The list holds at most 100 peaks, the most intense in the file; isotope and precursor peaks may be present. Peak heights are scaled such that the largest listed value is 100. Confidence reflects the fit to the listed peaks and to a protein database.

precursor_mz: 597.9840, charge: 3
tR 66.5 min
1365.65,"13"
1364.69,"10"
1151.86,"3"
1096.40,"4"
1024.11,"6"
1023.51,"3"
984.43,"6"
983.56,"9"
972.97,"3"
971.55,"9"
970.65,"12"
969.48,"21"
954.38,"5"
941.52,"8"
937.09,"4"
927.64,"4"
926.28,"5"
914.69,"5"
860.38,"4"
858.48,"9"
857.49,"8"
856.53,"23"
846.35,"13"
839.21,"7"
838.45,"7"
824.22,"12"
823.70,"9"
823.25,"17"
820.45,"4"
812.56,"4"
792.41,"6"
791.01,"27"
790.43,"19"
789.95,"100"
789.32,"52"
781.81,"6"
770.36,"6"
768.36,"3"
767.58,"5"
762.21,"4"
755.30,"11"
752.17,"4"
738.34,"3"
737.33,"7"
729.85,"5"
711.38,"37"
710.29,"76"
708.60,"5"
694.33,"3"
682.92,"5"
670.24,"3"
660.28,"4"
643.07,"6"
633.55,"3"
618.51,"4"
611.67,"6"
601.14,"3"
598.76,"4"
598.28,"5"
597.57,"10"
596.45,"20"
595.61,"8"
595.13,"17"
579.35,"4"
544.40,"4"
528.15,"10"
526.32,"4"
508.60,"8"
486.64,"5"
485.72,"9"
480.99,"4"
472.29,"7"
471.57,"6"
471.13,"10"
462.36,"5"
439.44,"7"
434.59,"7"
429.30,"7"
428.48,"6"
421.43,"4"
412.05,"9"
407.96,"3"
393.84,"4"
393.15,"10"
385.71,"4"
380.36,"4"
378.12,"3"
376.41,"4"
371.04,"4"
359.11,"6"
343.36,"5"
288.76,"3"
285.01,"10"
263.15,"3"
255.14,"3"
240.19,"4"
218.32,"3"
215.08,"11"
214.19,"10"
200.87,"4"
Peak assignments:
215.08  b2
263.15  b5++
393.15  y3
412.05  y7++
485.72  b9++
595.13  y5
682.92  y12++
710.29  y6
711.38  y6 isotope
789.32  y14++
823.25  y7
838.45  b8-H2O
846.35  y15++
856.53  b8
857.49  b8 isotope
969.48  b9
970.65  b9 isotope
1023.51  y9
1364.69  y12
Interpretation: TIGRPPFSLLDSDFAR
Confidence: 99%
Elemental formula: C81H126N22O24
Calculated mass: 1790.9315 Da
Mass error: -0.8 ppm
Intensity explained: 37%
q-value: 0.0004
Observed mass: 1790.930 Da
Order not shown by the fragments: G3-R4, P6-F7, S12-D13, F14-R16

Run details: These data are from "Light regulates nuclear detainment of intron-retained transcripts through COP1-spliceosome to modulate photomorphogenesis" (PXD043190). Origin (species): Arabidopsis thaliana. Experimental condition: genotype: DCS6 overexpression (YFP tag); treatment: immunoprecipitation bait DCS6 (YFP tag). Proteolysis: trypsin. Mass spectrometer Orbitrap Fusion, fragmentation HCD. Low-resolution MS/MS; allow 0.5 m/z on fragment masses.